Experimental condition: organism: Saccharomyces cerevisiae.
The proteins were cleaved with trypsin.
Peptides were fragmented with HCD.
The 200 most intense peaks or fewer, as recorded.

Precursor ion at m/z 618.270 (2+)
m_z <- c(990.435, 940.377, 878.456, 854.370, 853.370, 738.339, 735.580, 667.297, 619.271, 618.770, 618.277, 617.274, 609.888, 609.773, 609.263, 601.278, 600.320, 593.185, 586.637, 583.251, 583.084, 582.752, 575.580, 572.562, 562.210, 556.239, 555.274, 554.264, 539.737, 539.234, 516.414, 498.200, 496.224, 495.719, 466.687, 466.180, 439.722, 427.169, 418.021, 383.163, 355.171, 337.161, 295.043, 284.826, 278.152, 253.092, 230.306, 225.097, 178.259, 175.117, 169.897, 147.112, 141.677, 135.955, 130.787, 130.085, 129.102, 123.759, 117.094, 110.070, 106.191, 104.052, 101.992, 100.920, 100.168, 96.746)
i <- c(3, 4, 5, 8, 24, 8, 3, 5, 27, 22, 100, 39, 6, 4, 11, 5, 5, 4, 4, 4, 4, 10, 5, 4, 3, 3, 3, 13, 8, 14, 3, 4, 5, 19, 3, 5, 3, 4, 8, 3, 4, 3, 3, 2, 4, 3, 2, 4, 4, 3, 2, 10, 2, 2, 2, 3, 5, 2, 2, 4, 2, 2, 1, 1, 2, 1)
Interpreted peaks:
853.370 y8
495.719 y9^2
539.234 y10^2
609.263 prec-H2O^2
147.112 y1
582.752 y11^2
539.737 y10^2+i
854.370 y8+i
738.339 y7
667.297 y6
129.102 y1-H2O
496.224 y9^2+i
225.097 internal-SH
583.251 y11^2+i
940.377 b10-H2O
498.200 b5
427.169 b9-H2O^2
110.070 imm H
278.152 y2
355.171 a4
383.163 b4
990.435 y9
253.092 internal-HD
130.085 y1-NH3
104.052 imm M
Best candidate: ASSHDASNTSMK
Confidence in the match: 99%
Modified residues: none | Formula: C47H78N16O21S | Calculated monoisotopic mass: 1234.5248 Da | Backbone bonds with an ion: 8 of 11 | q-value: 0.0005 | Neutral mass: 1234.525 Da | Order taken from the database: S7-S10